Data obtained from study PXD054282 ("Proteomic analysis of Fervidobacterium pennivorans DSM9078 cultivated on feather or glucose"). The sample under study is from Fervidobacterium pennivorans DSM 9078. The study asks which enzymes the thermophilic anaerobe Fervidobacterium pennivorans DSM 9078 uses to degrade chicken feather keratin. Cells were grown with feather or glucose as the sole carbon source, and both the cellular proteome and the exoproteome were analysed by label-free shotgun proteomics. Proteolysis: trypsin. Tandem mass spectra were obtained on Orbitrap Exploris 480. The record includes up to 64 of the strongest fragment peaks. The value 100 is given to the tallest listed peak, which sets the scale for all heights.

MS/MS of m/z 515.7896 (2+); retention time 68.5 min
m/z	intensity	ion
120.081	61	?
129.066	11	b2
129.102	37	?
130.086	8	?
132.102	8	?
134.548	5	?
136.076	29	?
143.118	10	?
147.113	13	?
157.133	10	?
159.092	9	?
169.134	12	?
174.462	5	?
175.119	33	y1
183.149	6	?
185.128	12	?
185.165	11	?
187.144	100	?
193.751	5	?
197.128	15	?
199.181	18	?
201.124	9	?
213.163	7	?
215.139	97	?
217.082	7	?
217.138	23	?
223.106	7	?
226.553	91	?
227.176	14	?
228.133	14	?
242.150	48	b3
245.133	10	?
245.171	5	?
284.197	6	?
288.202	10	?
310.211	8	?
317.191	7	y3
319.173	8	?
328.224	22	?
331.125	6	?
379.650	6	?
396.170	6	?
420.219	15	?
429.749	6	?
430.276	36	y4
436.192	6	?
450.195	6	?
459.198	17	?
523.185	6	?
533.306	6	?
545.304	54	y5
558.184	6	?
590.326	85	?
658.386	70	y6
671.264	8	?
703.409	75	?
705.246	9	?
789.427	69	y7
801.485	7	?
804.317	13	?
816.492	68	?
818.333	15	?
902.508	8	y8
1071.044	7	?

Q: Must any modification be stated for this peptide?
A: No.

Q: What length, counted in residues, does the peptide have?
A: Length: 10 residues.

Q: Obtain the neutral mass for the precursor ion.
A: From (m/z − 1.00728) × 2 we get 1029.565 Da.

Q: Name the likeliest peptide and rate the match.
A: GALMLDIAAR
Conf.: 0.99

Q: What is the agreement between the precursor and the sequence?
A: Theory gives m/z 515.7893; the error is then +0.5 ppm.

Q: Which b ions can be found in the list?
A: b2 and b3.

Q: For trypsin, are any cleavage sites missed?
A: There are none.

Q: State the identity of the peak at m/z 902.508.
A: The peak at m/z 902.508 belongs to y8, i.e. the last 8 residues (LMLDIAAR), charge 1+.